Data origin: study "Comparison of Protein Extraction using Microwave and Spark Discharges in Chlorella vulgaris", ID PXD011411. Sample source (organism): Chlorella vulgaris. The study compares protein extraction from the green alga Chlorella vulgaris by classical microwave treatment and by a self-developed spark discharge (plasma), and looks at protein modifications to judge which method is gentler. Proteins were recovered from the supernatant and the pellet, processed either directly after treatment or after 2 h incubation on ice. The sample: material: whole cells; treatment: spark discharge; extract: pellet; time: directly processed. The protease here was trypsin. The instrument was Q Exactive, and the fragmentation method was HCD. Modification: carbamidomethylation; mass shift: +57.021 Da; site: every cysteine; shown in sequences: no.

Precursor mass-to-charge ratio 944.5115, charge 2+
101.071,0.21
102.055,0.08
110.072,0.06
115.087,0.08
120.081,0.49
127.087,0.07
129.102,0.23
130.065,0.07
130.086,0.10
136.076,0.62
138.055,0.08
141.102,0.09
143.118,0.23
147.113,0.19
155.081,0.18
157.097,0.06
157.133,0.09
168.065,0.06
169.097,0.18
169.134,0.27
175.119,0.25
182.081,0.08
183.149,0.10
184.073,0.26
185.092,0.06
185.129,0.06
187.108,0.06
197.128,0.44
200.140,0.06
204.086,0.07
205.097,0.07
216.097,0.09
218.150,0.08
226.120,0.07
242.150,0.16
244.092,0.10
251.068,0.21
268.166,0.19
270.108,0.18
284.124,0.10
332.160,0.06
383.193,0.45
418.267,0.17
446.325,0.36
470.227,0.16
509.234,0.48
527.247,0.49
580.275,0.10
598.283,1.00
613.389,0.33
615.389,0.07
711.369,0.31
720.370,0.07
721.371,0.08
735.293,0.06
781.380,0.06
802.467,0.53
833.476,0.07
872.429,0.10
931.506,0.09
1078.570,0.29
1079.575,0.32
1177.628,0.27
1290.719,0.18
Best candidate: (+26.02)-LGADSGALVFEPSSLTVAK (good, 90%)
Mods: an acetaldehyde adduct on the N-terminus
Calculated mass: 1886.9989 Da
Error: +5.0 ppm
Share of listed intensity explained: 60%
Bonds covered: 13 of 18
Organism: Chlorella vulgaris
Precursor neutral mass: 1887.008 Da
Labelled peaks:
- 598.28: b7
- 802.47: y8
- 120.08: F immonium
- 527.25: b6
- 509.23: b6-H2O
- 383.19: b4
- 197.13: b2
- 1079.58: y10 isotope
- 711.37: b8
- 1078.57: y10
- 169.13: a2
- 129.10: y1-H2O
- 147.11: y1
- 268.17: b3
- 1290.72: y12
- 418.27: y4
- 242.15: internal GAL
- 470.23: b5
- 130.09: y1-NH3
- 244.09: internal GAD
- 580.28: b7-H2O
- 216.10: internal SGA
- 931.51: y9
- 157.13: internal AL-CO
- 218.15: y2
- 102.06: E immonium
- 185.09: internal PS
- 157.10: internal PS-CO
- 185.13: internal AL
- 200.14: y2-H2O